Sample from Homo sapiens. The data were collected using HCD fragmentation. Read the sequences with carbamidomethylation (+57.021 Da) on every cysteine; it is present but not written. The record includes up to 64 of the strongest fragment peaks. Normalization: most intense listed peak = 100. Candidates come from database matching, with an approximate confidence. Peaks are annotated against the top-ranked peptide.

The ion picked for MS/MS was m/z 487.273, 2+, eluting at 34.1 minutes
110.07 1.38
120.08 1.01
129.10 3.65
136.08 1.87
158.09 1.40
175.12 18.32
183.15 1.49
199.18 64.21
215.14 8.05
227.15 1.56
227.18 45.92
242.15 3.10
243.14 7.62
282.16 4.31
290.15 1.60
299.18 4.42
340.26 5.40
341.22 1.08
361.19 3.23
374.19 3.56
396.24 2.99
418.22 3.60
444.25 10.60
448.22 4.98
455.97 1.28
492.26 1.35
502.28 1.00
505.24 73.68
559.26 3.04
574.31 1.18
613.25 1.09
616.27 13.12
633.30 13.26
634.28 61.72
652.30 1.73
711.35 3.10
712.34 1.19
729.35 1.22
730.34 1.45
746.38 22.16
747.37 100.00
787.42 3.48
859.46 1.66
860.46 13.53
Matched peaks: 175.12: y1+ +R, 290.15: y2+ +D, 361.19: y3+ +A, 448.22: y4+ +S, 505.24: y5+ +G, 634.28: y6+ +Q(deam), 747.37: y7+ +L, 374.19: y7++, 860.46: y8+ +L, 227.18: b2+ +LL, 340.26: b3+ +L, 158.09: y1-NH3+, 616.27: y6-H2O+, 730.34: y7-NH3+, 199.18: a2+, 215.14: int LQ(deam)-CO, 243.14: int LQ(deam)
Top hit: LLLQ(deam)GSADR
ID confidence: 0.99
Molecular formula: C41H72N12O15; Calculated monoisotopic mass: 972.5240 Da; Intensity explained: 81%; Bonds covered: 8 of 8; Protein match: Monoglyceride lipase (MGLL, Q99685); Protein positions: 232-240; Taxon: Homo sapiens; Observed mass: 972.531 Da